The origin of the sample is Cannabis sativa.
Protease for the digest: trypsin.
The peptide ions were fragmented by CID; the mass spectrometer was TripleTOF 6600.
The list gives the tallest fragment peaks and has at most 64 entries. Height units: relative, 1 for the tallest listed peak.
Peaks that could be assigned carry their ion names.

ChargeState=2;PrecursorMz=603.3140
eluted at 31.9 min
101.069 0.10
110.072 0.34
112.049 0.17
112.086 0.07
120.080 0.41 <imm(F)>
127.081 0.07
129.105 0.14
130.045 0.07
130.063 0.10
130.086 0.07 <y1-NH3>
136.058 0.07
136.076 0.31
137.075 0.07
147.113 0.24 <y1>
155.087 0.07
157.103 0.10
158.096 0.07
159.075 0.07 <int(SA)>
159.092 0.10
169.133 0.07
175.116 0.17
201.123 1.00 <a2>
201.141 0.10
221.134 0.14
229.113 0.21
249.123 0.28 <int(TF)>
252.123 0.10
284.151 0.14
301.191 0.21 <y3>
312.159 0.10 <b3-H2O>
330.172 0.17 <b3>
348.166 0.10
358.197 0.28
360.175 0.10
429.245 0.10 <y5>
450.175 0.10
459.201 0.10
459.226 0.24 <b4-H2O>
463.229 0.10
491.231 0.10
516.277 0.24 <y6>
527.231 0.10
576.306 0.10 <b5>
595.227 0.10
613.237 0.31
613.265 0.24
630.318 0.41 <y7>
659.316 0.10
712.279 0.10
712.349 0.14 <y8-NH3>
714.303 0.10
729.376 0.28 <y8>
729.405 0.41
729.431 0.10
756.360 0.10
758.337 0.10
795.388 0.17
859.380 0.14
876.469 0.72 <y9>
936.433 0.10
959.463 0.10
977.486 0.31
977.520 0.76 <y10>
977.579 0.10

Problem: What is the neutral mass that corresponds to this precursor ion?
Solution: Taking the proton mass 1.00728 off the m/z and then multiplying by 2 gives 1204.613 Da.

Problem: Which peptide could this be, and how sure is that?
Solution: DITFVNSAGPGK - 99%